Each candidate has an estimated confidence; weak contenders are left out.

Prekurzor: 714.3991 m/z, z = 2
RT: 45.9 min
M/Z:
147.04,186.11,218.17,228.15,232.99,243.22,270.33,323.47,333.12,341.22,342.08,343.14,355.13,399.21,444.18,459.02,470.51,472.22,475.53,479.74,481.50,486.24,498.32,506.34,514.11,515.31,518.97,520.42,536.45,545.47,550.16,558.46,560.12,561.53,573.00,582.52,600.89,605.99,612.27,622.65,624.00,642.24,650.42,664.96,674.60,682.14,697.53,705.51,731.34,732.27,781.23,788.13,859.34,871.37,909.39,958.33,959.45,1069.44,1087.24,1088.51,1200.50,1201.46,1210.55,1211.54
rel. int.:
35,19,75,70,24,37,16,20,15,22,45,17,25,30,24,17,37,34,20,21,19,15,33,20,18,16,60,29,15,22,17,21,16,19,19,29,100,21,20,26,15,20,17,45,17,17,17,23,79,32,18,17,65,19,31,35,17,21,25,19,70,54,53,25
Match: VKLEVKPDWDAK
Reliability: 0.99
Modified residues: none; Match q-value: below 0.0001; Protein: Copper amine oxidase domain protein (HMPREF0389_01225, D6GSY8); Species: Filifactor alocis; Precursor neutral mass: 1426.784 Da; Residues the ladder does not order: P7-D8
Identified fragments:
mz,ion
600.89,y10^2
731.34,y6
218.17,y2
1200.50,y10
228.15,b2
859.34,y7
518.97,y4
1201.46,y10+i
1210.55,b10
664.96,y11^2
958.33,y8
147.04,y1
732.27,y6+i
909.39,b8
1211.54,b10+i
1087.24,y9
705.51,precursor-H2O^2
341.22,b3
1069.44,y9-H2O
479.74,y8^2
605.99,b10^2
959.45,y8+i
697.53,b6
333.12,y3

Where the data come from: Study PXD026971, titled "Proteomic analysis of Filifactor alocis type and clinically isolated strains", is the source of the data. Sample origin: Filifactor alocis. Sample details: material: cells; medium: fastidious anaerobe agar; time: 3 days; extract: tryptic digest (PreOmics iST). The protease here was trypsin. Spectra were recorded on Orbitrap Fusion using HCD fragmentation. Expect fragment mass errors of up to 0.5 m/z.